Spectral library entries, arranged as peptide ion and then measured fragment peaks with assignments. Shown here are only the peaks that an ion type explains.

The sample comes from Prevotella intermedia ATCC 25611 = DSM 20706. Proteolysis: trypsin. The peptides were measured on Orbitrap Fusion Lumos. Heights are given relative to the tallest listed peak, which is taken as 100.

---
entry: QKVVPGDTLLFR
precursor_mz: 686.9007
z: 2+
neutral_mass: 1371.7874
mz: [101.071,120.080,175.118,197.128,215.139,239.150,240.134,257.160,338.219,339.202,356.229,437.287,438.270,455.297,459.755,649.402,677.896,821.447,918.503,1017.570,1116.639]
intensity: [2.9,6.2,10.4,2.3,2.9,18.3,18.8,4.1,10.1,23.8,14.9,10.1,10.2,6.0,6.2,13.6,13.2,5.1,100.0,24.5,25.6]
ann: ["a1","imm. F","y1","internal-VP","internal-TL","b2-H2O","b2-NH3","b2","b3-H2O","b3-NH3","b3","b4-H2O","b4-NH3","b4","y8^2","y5","prec-H2O^2","y7","y8","y9","y10"]
Posterior probability: 0.99

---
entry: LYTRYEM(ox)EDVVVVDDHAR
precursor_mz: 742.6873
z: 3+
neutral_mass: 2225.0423
mz: [110.071,136.075,171.149,175.119,199.144,209.103,246.156,249.160,277.155,356.672,383.215,406.206,478.225,487.222,498.242,534.303,551.747,600.257,609.261,613.269,658.797,695.311,712.338,811.406,826.410,910.474,973.445,1009.544,1102.489,1153.517,1217.514,1252.584,1316.582,1415.650]
intensity: [10.6,27.5,12.8,18.9,8.3,5.0,5.8,27.0,10.6,12.3,47.1,10.6,5.8,6.4,30.8,5.5,5.4,15.3,26.8,43.7,7.3,4.5,81.4,100.0,14.3,50.7,7.5,9.8,5.9,30.4,68.8,9.5,34.6,15.8]
ann: ["imm. H","imm. Y","internal-VV-CO","y1","internal-VV","internal-HA","y2","a2","b2","y6^2","y3","y7^2","b7-H2O^2","b7^2","y4","b4","b8^2","b9-H2O^2","b9^2","y5","b10^2","y6-NH3","y6","y7","b6","y8","b7","y9","b8","b9-CH4SO","b9","b10-CH4SO","b10","b11"]
Posterior probability: 0.99